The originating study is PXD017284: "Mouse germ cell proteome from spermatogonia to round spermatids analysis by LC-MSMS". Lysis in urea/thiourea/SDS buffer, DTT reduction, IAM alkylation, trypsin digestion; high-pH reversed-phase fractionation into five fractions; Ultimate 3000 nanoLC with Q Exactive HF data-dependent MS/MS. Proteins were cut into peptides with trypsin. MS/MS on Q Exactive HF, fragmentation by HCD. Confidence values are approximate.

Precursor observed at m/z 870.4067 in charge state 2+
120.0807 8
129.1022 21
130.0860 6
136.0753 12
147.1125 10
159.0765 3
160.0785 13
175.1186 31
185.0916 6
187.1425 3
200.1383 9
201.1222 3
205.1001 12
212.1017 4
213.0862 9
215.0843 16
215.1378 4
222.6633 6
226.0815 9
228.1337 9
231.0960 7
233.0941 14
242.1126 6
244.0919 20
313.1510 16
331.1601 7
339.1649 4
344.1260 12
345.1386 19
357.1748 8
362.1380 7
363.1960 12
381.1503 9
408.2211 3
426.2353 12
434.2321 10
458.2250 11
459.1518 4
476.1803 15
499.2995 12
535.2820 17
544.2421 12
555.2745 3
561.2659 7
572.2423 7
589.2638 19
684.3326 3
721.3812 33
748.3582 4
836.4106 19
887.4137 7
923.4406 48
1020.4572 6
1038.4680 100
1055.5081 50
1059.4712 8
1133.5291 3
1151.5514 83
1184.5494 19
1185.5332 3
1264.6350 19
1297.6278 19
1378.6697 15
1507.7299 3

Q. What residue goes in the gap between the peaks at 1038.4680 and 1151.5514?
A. Delta = 113.0834; match: leucine or isoleucine (L/I) (residue mass 113.0841).

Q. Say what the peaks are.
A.
175.12	y(1)
363.20	y(3)
434.23	y(4)
535.28	y(5)
721.38	y(7)
836.41	y(8)
923.44	y(9)
1038.47	y(10)
1151.55	y(11)
1264.64	y(12)
1378.67	y(13)
1507.73	y(14)
233.09	b(2)
362.14	b(3)
476.18	b(4)
589.26	b(5)
1020.46	y(10)-H2O
215.08	b(2)-H2O
344.13	b(3)-H2O
459.15	b(4)-NH3
572.24	b(5)-NH3
684.33	b(6)-H2O
205.10	a(2)
561.27	a(5)
200.14	internal-NL-CO
201.12	internal-VT
213.09	internal-TE-H2O
226.08	internal-EN-H2O
228.13	internal-NL
231.10	internal-TE
244.09	internal-EN
339.16	internal-ENL-H2O
345.14	internal-TEN
357.17	internal-ENL
458.23	internal-TENL

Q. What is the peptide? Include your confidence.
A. MTENLLDSDSVTASTR (almost certain)
Probably mixed in: ASATIIEPAGESDNPLR, charge 2, m/z 870.94; its peaks: b(2) 159.08, b(4) 331.16, y(4) 499.30, y(8) 887.41, y(10) 1055.51, y(11) 1184.55, y(12) 1297.63